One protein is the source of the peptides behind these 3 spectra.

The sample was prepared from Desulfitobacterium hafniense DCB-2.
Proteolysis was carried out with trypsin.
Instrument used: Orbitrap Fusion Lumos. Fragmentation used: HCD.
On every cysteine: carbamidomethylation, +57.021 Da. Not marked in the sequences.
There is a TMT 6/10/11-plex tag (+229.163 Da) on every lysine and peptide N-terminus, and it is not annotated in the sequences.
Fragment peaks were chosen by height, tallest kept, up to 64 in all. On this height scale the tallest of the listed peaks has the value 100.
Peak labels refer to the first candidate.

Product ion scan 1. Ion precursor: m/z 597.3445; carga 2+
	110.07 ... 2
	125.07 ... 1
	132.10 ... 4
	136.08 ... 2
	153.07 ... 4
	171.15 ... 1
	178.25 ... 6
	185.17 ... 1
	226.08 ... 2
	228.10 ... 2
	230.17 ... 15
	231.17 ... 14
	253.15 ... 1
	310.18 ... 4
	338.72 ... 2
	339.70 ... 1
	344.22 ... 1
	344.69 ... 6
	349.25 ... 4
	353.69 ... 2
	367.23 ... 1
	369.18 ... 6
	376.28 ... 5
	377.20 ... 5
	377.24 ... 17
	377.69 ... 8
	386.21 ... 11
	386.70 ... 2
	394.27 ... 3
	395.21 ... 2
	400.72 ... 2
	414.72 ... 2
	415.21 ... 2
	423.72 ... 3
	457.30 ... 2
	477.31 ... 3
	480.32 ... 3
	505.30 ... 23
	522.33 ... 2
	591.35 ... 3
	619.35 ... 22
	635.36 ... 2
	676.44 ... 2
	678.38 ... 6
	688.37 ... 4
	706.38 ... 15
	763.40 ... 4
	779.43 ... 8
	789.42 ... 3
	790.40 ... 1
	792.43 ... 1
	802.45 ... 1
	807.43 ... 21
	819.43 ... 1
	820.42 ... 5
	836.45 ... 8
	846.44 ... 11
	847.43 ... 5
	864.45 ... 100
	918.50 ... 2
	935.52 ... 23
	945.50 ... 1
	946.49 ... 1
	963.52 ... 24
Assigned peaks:
132.10	y1
230.17	tag ion
231.17	y2
349.25	a1
377.24	b1
477.31	a2
505.30	b2
591.35	a3
619.35	b3
678.38	a4
688.37	b4-H2O
706.38	b4
779.43	a5
789.42	b5-H2O
790.40	b5-NH3
807.43	b5
836.45	a6
846.44	b6-H2O
847.43	b6-NH3
864.45	b6
935.52	a7
945.50	b7-H2O
946.49	b7-NH3
963.52	b7
Best candidate: FQNSTGVVL - firm, 99%

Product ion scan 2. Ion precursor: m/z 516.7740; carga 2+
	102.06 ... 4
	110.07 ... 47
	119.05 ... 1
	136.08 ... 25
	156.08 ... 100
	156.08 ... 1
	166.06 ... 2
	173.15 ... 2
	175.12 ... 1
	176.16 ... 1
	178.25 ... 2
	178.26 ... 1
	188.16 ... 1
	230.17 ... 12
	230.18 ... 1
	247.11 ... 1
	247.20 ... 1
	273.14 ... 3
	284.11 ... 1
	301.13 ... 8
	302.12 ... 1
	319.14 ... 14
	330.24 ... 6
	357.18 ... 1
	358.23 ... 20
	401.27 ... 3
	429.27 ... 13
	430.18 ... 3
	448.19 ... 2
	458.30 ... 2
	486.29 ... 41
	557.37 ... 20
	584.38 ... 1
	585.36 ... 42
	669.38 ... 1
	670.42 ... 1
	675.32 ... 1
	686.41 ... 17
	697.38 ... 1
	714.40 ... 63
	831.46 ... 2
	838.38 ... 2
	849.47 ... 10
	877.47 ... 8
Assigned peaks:
102.06	immonium E
110.07	immonium H
136.08	immonium Y
156.08	y1
230.17	tag ion
301.13	y2-H2O
319.14	y2
330.24	a1
357.18	int AGVE
358.23	b1
401.27	a2
429.27	b2
430.18	y3-H2O
448.19	y3
458.30	a3
486.29	b3
557.37	a4
585.36	b4
675.32	y6
686.41	a5
697.38	b5-NH3
714.40	b5
849.47	a6
877.47	b6
Best candidate: QAGVEYH - firm, 99%

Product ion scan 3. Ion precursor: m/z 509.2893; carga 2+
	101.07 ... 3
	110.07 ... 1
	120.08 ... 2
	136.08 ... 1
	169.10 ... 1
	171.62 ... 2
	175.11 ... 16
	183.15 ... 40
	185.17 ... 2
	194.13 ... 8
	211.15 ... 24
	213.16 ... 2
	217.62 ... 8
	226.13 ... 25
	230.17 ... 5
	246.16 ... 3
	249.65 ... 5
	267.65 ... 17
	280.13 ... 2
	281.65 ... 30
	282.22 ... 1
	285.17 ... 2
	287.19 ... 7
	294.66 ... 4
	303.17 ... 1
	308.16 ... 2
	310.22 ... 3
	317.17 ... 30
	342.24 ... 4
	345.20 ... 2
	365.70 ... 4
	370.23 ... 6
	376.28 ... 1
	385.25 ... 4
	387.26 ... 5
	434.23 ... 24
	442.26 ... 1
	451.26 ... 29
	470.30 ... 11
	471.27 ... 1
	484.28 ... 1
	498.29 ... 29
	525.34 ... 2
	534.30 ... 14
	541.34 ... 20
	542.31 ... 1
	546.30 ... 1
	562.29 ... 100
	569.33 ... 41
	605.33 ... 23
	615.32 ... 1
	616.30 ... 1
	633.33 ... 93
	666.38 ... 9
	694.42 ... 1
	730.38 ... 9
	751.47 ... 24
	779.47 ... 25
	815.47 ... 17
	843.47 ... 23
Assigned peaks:
101.07	immonium Q
175.11	y2
230.17	tag ion
287.19	b1
310.22	int PLV
370.23	b2-CH4SO
385.25	y4
434.23	b2
498.29	b3-CH4SO
534.30	a3
562.29	b3
569.33	b4-CH4SO
605.33	a4
615.32	b4-H2O
616.30	b4-NH3
633.33	b4
666.38	b5-CH4SO
730.38	b5
779.47	b6-CH4SO
815.47	a6
843.47	b6
Best candidate: GM[+15.9949]QAPLVG - firm, 99%

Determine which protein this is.
Large ribosomal subunit protein uL10 (rplJ, B8G1V2).

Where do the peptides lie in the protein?
FQNSTGVVL (18-26), QAGVEYH (46-52), GMQAPLVG (140-147).

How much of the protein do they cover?
Together they cover 24 out of 174 residues (14%).